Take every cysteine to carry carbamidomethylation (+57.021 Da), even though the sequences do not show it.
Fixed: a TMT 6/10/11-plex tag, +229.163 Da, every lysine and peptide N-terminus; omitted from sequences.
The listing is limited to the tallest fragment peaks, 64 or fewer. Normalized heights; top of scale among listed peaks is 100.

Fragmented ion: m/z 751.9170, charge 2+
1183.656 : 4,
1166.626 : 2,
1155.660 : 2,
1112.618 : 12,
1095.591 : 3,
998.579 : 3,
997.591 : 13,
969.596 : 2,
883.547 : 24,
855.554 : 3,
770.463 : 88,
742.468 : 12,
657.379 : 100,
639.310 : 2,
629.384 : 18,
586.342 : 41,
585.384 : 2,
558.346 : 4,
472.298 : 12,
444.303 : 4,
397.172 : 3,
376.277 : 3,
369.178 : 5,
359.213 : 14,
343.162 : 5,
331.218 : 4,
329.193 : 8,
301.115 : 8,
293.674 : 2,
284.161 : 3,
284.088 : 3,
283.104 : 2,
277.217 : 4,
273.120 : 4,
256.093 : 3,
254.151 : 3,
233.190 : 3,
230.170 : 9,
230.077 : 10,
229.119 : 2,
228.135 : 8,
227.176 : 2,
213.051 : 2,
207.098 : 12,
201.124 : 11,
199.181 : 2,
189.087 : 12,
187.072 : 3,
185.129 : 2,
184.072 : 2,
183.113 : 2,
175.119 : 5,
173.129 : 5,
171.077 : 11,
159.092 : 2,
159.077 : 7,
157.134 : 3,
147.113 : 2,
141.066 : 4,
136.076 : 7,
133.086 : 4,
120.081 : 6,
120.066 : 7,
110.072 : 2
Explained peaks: 120.07 = y1, 157.13 = int(AL-CO), 159.08 = int(DA-CO), 173.13 = int(IS-CO), 183.11 = int(IS-H2O), 185.13 = int(AL), 187.07 = int(DA), 189.09 = y2-H2O, 199.18 = int(LL-CO), 201.12 = int(IS), 207.10 = y2, 227.18 = int(LL), 228.14 = int(LN), 230.08 = int(ND), 230.17 = intact tag, 301.12 = int(NDA), 331.22 = a1, 343.16 = int(LND), 359.21 = b1, 444.30 = a2, 472.30 = b2, 558.35 = a3, 586.34 = b3, 629.38 = a4, 657.38 = b4, 742.47 = a5, 770.46 = b5, 855.55 = a6, 883.55 = b6, 969.60 = a7, 997.59 = b7, 1095.59 = b8-NH3, 1112.62 = b8, 1155.66 = a9, 1166.63 = b9-NH3, 1183.66 = b9
Candidate: ELNALLNDAIST (near certain)
Formula: C62[13C]4H112N15[15N]O23; Precursor error: +0.2 ppm; Matched intensity: 82%; Bonds covered: 11 of 11; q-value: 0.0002; Protein: 2-oxoglutarate dehydrogenase, mitochondrial (Ogdh1, A8JNU6); Protein positions: 1094-1105; Residues whose order the peaks leave open: none

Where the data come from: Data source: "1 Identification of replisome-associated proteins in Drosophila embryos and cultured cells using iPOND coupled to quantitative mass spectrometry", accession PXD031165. Source species: Drosophila melanogaster. Sample details: extract: iPOND streptavidin pull-down of EdU-labelled nascent chromatin; multiplexed conditions: EdU pulse and thymidine chase replicates. Digest: trypsin. Fragmentation type: HCD.